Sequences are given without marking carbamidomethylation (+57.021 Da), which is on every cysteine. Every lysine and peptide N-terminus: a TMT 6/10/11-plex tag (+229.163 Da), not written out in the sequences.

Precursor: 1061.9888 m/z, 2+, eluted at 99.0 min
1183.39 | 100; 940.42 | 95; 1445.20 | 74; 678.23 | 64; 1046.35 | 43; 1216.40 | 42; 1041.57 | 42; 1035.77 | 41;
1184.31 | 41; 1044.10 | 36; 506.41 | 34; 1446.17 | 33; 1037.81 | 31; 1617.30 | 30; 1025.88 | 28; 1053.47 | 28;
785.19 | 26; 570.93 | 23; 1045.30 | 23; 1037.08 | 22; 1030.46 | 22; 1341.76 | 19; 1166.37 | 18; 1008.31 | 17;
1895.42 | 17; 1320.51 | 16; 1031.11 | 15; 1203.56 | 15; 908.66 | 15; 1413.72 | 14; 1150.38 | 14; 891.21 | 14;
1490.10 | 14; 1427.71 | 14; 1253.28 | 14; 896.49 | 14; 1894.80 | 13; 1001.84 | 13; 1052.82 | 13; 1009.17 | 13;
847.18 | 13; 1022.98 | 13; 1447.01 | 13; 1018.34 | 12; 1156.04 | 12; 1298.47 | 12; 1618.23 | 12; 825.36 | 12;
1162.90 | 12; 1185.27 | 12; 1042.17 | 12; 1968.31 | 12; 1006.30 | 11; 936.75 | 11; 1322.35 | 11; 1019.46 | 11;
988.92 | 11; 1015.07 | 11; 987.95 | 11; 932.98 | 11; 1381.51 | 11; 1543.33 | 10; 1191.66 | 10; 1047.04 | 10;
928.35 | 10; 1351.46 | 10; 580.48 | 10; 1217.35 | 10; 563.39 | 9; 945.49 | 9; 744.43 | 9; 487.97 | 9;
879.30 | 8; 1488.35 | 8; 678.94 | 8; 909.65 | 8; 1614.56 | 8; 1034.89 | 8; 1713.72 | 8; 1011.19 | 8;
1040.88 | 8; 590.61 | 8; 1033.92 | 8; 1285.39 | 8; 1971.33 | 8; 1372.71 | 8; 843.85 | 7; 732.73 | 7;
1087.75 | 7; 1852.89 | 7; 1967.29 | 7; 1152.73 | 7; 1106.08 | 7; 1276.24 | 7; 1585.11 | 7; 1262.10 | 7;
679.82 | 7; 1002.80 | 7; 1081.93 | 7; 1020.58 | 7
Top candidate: FEGDFDFESANAQFNR (0.99)
Modifications: only the fixed ones
Calculated mass: 2121.9595 Da
Share of listed intensity explained: 34%
Measured neutral mass: 2121.963 Da
Annotation: 506.41 b2, 563.39 b3, 678.23 b4, 825.36 b5, 940.42 b6, 1018.34 y9-H2O, 1052.82 precursor-H2O++, 1166.37 y10-NH3, 1183.39 y10, 1184.31 y10 iso1, 1216.40 b8, 1217.35 b8 iso1, 1285.39 b9-H2O, 1298.47 y11, 1445.20 y12, 1446.17 y12 iso1, 1488.35 b11

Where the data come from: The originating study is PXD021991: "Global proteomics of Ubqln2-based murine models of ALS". Organisms in this study: Homo sapiens and Mus musculus. Sample conditions: material: hippocampus; tmt channels: Ubqln2 knockout and wild type littermates mixed; method: TMT10-plex SPS-MS3, Orbitrap Fusion; fraction: 1. Cleavage enzyme: trypsin. Fragmentation technique: CID. Fragment masses are of low resolution, good to about 0.5 m/z.